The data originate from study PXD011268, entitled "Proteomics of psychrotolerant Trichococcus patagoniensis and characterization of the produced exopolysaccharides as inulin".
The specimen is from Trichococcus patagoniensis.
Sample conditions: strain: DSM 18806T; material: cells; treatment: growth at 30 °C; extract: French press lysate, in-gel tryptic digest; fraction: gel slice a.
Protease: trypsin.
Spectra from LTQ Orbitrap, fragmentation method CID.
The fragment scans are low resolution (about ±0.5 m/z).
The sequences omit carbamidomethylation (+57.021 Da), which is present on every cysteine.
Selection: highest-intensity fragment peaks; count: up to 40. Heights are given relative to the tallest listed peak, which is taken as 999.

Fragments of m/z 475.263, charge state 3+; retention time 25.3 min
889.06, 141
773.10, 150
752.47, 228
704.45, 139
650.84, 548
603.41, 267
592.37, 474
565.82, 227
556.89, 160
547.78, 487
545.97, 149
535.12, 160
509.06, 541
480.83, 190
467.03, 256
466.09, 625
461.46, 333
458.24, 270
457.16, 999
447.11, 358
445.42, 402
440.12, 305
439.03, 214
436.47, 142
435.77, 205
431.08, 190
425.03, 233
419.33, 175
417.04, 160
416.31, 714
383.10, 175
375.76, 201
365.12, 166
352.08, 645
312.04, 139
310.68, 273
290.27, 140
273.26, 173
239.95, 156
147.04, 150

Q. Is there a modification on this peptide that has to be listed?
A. No, none to report.

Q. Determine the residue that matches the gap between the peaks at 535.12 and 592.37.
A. The observed gap, 57.25, agrees with the residue mass of glycine (G), 57.02.

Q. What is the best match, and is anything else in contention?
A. VHGAPLGAEGVAFAK
Match probability: 99%

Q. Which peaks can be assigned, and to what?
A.
- y1+ +K, 147.04
- y5+, 535.12
- y6+ +G, 592.37
- y9++ +GAE, 425.03
- y12++ +APL, 565.82
- b8++, 352.08
- b9++ +E, 417.04
- b10++ +G, 445.42
- y4-NH3+, 419.33
- y12-H2O++, 556.89
- y3+ or b4+, 365.12

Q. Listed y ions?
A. y1, y5, y6, y9 and y12.

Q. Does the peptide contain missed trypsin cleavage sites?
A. The peptide contains none.

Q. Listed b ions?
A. b8, b9 and b10.

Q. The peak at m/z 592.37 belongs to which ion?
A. It is y6+ at m/z 592.37: the last 6 residues (GVAFAK), charge 1+.